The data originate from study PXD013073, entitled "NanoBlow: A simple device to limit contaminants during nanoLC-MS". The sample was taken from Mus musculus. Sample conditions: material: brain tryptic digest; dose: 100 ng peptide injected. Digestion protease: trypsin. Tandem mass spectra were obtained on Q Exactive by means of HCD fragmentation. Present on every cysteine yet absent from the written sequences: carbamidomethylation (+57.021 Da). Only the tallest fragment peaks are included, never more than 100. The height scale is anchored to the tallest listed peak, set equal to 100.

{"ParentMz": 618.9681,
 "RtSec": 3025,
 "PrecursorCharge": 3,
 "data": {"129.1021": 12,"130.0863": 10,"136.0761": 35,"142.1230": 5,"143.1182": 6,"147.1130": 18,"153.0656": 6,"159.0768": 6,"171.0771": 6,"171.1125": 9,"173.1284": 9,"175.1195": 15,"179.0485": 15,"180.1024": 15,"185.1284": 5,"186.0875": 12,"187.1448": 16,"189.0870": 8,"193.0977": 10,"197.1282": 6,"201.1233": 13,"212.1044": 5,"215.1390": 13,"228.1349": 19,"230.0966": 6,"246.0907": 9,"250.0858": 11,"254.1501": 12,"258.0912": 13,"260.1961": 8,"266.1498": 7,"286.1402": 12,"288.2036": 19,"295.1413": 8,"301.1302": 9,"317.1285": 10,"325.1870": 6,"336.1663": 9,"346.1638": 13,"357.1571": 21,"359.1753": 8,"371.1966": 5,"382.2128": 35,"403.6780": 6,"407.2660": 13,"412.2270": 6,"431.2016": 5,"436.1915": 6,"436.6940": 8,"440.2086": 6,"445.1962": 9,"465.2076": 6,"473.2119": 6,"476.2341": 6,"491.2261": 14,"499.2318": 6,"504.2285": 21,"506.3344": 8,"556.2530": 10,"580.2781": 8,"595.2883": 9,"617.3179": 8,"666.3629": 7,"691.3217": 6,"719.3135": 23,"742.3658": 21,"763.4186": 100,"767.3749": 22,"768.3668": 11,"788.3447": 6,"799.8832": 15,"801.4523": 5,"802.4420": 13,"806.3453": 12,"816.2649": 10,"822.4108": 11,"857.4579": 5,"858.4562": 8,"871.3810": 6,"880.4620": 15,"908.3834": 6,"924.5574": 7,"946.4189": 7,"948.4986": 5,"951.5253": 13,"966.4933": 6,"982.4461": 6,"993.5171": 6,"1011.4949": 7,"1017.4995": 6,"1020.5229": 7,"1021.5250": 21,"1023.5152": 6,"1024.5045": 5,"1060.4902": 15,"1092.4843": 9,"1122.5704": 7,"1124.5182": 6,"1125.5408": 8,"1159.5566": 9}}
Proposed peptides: {"PTHYGYSTGQPCVFIK": "near certain, 99%"}
PTMs: only the fixed ones
Formula: C85H123N21O24S
Theoretical neutral mass: 1853.8771 Da
Mass error: +2.9 ppm
Matched intensity: 35%
Cleavages seen: 12 of 15
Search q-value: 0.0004
Source protein: Sodium/potassium-transporting ATPase subunit beta-2 (Atp1b2, P14231)
Protein positions: 166-181
Taxon: Mus musculus
Precursor neutral mass: 1853.882 Da
Identified fragments: 763.4186 (y6), 382.2128 (y6++), 136.0761 (immonium Y), 719.3135 (b6), 357.1571 (PCV internal), 504.2285 (PCVF internal), 147.1130 (y1), 407.2660 (y3), 806.3453 (b7), 129.1021 (y1-H2O), 556.2530 (b5), 130.0863 (y1-NH3), 445.1962 (b8-H2O++), 171.1125 (a2), 336.1663 (b3), 1092.4843 (b10), 506.3344 (y4), 260.1961 (y2), 666.3629 (y5), 403.6780 (b7++), 499.2318 (b4), 788.3447 (b7-H2O), 691.3217 (a6), 948.4986 (y8)